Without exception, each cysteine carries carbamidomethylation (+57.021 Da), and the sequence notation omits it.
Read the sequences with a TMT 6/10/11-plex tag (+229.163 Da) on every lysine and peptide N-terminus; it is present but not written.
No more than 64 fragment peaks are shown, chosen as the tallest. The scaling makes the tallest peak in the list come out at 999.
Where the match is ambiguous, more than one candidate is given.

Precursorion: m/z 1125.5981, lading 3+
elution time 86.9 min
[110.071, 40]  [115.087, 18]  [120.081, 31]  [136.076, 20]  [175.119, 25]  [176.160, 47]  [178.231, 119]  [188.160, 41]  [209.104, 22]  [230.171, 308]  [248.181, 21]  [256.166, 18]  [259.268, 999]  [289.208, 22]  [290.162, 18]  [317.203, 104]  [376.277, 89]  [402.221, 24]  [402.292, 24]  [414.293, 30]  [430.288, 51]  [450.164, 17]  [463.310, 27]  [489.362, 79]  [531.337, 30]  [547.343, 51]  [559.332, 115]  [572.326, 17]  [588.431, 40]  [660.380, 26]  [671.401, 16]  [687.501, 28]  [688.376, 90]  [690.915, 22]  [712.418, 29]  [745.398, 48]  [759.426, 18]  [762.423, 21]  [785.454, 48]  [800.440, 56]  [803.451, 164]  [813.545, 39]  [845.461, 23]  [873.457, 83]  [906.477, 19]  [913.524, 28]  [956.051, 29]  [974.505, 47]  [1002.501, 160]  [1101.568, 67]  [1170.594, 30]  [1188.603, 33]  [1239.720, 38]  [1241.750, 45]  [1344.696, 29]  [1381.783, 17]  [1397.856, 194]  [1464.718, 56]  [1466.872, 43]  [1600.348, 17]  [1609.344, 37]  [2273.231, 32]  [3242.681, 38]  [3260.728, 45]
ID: SLEEGQEVSFEIVEGN[+0.9840]RGPQASNVVKL - 98%
Modified residues: deamidation on N16; Elemental formula: C141[13C]8H242N36[15N]2O50; Protein: Cold shock protein CspD (cspD, P51777); Protein positions: 40-66; Taxon: Bacillus subtilis; Measured neutral mass: 3373.772 Da
Fragment assignments:
  120.081 imm. F
  230.171 cleaved tag
  289.208 a(1)
  317.203 b(1)
  402.292 a(2)
  430.288 b(2)
  489.362 y(2)
  531.337 a(3)
  559.332 b(3)
  588.431 y(3)
  660.380 a(4)
  687.501 y(4)
  688.376 b(4)
  690.915 y(11)-NH3²⁺
  745.398 b(5)
  785.454 y(13)²⁺
  845.461 a(6)
  873.457 b(6)
  956.051 y(16)²⁺
  974.505 a(7)
  1002.501 b(7)
  1101.568 b(8)
  1170.594 b(9)-H2O
  1188.603 b(9)
  1241.750 y(10)
  1397.856 y(11)
  1464.718 b(11)

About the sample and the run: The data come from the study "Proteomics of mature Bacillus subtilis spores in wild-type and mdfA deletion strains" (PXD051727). Biological source: Bacillus subtilis PY79. For digestion, trypsin was used. Mass spectrometer used: Orbitrap Fusion.